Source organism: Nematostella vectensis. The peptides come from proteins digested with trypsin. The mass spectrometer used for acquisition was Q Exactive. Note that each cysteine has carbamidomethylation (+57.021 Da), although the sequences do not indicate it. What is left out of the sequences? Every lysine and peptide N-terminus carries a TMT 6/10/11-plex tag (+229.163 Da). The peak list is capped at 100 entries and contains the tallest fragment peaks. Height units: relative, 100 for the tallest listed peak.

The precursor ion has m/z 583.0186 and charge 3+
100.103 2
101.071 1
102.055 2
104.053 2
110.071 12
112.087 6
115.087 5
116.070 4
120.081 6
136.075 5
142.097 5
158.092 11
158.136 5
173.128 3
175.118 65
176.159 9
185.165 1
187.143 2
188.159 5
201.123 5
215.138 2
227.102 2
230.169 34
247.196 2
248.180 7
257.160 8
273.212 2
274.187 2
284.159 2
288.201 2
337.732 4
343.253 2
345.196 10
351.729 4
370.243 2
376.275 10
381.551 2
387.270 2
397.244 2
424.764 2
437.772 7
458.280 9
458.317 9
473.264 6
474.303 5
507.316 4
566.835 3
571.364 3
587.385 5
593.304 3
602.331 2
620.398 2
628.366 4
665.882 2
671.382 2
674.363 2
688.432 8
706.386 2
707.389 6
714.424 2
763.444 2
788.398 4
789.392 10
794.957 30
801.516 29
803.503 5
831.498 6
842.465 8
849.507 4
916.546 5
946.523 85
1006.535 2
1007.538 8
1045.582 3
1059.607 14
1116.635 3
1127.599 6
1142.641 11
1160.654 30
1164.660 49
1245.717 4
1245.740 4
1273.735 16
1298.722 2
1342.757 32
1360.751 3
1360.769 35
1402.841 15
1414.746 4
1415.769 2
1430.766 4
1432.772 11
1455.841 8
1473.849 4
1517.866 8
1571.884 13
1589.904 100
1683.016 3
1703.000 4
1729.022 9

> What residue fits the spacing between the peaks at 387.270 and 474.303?
Measured gap 87.033 versus residue mass 87.032: a match to serine (S).

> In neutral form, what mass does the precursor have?
Using (m/z − 1.00728) × 3, the mass is 1746.034 Da.

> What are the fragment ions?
[(175.118, "y1"), (274.187, "y2"), (387.270, "y3"), (474.303, "y4"), (587.385, "y5"), (688.432, "y6"), (801.516, "y7"), (916.546, "y8"), (1045.582, "y9"), (1402.841, "y10"), (345.196, "b1"), (351.729, "b2²⁺"), (831.498, "b3"), (946.523, "b4"), (1059.607, "b5"), (1160.654, "b6"), (1273.735, "b7"), (1360.769, "b8"), (1473.849, "b9"), (158.092, "y1-NH3"), (257.160, "y2-NH3"), (370.243, "y3-NH3"), (1142.641, "b6-H2O"), (628.366, "b7-H2O²⁺"), (1342.757, "b8-H2O"), (1455.841, "b9-H2O"), (803.503, "a3"), (1245.740, "a7"), (173.128, "internal-IS-CO"), (187.143, "internal-IT-CO"), (201.123, "internal-IS"), (215.138, "internal-IT"), (602.331, "internal-KED"), (102.055, "imm(E)"), (112.087, "imm(R-NH3)"), (230.169, "tag ion")]

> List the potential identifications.
DKEDITISLVR
Confidence in the match: firm

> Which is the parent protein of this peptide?
Centromere/kinetochore protein zw10 homolog (NEMVEDRAFT_v1g247122, A7SSG2), residues 272 to 282.

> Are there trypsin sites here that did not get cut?
Cleavage did not occur after K2; the total is 1.

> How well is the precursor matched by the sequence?
That is an error of +2.7 ppm, since the calculated m/z is 583.0170.

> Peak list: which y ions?
y1, y2, y3, y4, y5, y6, y7, y8, y9 and y10.